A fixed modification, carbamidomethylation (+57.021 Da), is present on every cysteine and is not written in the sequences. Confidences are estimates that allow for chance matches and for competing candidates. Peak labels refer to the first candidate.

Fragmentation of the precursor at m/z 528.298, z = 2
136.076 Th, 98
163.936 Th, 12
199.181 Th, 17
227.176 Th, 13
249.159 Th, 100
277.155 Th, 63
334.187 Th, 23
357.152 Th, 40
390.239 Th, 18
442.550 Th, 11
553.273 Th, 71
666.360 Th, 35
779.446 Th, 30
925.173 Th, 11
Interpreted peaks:
m/z 357.152: y_3
m/z 553.273: y_5
m/z 666.360: y_6
m/z 779.446: y_7
m/z 277.155: b_2
m/z 390.239: b_3
m/z 249.159: a_2
m/z 199.181: internal-LI-CO
m/z 227.176: internal-LI
m/z 334.187: internal-PVH
m/z 136.076: Y immonium
Proposed sequence: YLILPVHSN
How sure: 0.99
Other candidates: none close
Elemental formula: C50H78N12O13; Explained intensity: 94%; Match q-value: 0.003; Organism: Homo sapiens; Stretches of unproven order: Y1-L2, P5-V6, H7-N9

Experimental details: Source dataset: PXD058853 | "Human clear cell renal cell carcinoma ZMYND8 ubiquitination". Taxon: Homo sapiens. Recorded for this sample: strain: HEK293T; material: cell lysate immunoprecipitate; genotype: overexpression of tagged ZMYND8, ubiquitin and SPOP. Peptides were generated by digestion with trypsin. MS instrument: LTQ Orbitrap Elite. Where isotope peaks gave a fragment's charge, it was converted to its singly charged m/z.